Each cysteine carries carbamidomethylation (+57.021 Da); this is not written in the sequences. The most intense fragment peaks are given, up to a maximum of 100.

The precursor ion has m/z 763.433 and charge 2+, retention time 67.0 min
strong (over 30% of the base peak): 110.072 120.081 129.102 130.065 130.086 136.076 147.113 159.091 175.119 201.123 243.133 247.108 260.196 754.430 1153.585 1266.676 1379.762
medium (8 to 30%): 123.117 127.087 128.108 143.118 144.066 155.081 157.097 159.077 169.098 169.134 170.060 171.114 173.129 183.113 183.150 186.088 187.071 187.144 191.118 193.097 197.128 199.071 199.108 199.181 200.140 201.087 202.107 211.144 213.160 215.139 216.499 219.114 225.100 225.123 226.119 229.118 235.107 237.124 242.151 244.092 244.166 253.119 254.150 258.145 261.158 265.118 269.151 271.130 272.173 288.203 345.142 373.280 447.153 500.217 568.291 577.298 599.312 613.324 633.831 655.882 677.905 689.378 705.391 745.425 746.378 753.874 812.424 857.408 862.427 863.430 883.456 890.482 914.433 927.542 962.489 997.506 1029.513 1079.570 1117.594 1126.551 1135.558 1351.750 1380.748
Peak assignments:
| m/z | ion |
|---|---|
| 129.102 | y1-H2O |
| 130.086 | y1-NH3 |
| 144.066 | a1 |
| 147.113 | y1 |
| 243.133 | a2 |
| 253.119 | b2-H2O |
| 260.196 | y2 |
| 271.130 | b2 |
| 345.142 | int TQD |
| 373.280 | y3 |
| 568.291 | b10-H2O²⁺ |
| 577.298 | b10²⁺ |
| 599.312 | b5 |
| 633.831 | b11²⁺ |
| 677.905 | y12²⁺ |
| 754.430 | precursor-H2O²⁺ |
| 927.542 | y8 |
| 1135.558 | b10-H2O |
| 1153.585 | b10 |
| 1266.676 | b11 |
| 1351.750 | a12 |
| 1379.762 | b12 |
Possible peptides:
- (ac)-EVATRPLTQDLLK: about even
Observed mass: 1524.851 Da

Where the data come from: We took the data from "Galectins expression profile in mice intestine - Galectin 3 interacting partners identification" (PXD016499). Taxonomy: Mus musculus. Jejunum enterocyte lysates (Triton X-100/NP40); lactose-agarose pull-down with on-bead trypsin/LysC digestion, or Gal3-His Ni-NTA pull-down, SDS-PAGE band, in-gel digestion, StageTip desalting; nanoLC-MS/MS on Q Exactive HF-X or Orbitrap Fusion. Recorded for this sample: strain: C57BL/6; material: jejunum enterocytes. Protein digestion was performed with trypsin. Method used for fragmentation: HCD.